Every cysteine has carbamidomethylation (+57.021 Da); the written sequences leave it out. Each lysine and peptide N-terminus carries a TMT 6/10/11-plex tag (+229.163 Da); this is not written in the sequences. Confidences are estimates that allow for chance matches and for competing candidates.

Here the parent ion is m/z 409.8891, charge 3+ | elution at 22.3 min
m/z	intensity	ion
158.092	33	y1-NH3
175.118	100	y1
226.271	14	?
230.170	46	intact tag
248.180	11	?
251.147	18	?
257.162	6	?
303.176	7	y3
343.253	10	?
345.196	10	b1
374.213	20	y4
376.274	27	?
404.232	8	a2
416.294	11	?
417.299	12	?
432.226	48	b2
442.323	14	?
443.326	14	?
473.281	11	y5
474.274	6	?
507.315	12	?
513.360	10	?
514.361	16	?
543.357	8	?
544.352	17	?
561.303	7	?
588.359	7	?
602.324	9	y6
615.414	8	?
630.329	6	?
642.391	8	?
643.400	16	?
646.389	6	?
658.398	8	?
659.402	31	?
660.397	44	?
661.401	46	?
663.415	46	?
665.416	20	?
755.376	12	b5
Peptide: DSPPEVAGAR
Match confidence: confident, 99%
Close rivals: n/a
Modifications: only the fixed ones | Explained intensity: 40% | Protein match: Probable arginine--tRNA ligase, mitochondrial (RARS2, Q5T160) | Location: 543-552 | Measured neutral mass: 1226.645 Da

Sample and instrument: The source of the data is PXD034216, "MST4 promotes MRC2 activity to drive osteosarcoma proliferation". Sample origin: Homo sapiens. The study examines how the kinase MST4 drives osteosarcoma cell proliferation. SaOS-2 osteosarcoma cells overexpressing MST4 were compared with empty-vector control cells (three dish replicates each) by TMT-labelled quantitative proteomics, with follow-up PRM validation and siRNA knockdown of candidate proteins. Sample details: strain: SaOS-2; material: osteosarcoma cells; tmt mix: MST4 overexpression and empty vector control, three replicates each. Protein cleavage by trypsin. Instrument: Orbitrap Fusion (fragmentation by HCD).